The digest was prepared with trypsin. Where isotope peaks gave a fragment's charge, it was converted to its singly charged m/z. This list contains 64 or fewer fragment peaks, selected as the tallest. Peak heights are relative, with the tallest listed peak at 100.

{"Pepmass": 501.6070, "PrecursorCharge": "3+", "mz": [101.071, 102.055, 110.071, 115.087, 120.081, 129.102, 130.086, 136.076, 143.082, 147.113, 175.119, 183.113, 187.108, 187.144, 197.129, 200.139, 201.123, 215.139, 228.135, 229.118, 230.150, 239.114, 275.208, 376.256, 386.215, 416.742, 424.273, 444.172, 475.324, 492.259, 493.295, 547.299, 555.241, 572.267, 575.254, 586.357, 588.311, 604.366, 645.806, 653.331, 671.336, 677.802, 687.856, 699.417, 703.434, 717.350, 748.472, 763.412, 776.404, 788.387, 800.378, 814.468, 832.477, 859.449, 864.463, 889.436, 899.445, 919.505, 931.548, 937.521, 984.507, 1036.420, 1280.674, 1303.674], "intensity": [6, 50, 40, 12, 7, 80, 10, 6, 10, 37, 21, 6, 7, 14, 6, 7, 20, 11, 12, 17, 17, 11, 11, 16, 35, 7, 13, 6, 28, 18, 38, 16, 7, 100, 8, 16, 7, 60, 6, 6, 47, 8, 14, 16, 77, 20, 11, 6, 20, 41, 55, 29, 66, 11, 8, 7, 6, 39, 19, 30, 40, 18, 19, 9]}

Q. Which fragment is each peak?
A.
102.055,imm E
120.081,b3-H2O++
129.102,y1-H2O
130.086,y1-NH3
147.113,y1
183.113,b2-NH3
200.139,b2
201.123,internal-VT
229.118,internal-VE
230.150,internal-TK
275.208,y2
376.256,y3
416.742,y7++
475.324,y4
555.241,b6-NH3
572.267,b6
586.357,y5-H2O
604.366,y5
653.331,b7-H2O
671.336,b7
687.856,y13++
703.434,y6
800.378,b8
814.468,y7-H2O
832.477,y7
899.445,b9
931.548,y8
1303.674,y12

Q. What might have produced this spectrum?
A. KAGDEAVEVEVTKK (0.99)

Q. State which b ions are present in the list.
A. b2, b6, b7, b8 and b9.

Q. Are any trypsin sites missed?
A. Cleavage did not occur after K1 and K13; the total is 2.

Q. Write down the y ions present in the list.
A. y1, y2, y3, y4, y5, y6, y7, y8, y12 and y13.